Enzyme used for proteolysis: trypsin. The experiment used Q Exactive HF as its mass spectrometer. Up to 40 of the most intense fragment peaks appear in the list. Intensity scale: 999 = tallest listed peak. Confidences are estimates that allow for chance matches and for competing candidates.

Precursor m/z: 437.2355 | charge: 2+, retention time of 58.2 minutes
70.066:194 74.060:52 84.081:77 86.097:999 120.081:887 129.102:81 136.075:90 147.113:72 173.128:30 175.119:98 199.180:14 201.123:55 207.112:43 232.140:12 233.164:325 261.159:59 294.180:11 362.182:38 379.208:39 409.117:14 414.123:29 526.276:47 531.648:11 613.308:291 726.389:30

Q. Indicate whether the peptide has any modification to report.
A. No.

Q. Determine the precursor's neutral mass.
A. 872.456 Da, from (m/z − 1.00728) × 2.

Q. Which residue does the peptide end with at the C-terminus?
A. Arginine (R).

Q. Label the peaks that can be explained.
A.
- 175.119: y1
- 232.140: y2
- 379.208: y3
- 526.276: y4
- 613.308: y5
- 726.389: y6
- 261.159: b2
- 362.182: y3-NH3
- 233.164: a2
- 173.128: int. LS-CO
- 201.123: int. LS
- 86.097: immonium L/I
- 120.081: immonium F

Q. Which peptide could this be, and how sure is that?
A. FLSFFGR (almost certain)

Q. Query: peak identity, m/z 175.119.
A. m/z 175.119 is labelled y1, which refers to the last residue (R), charge 1+.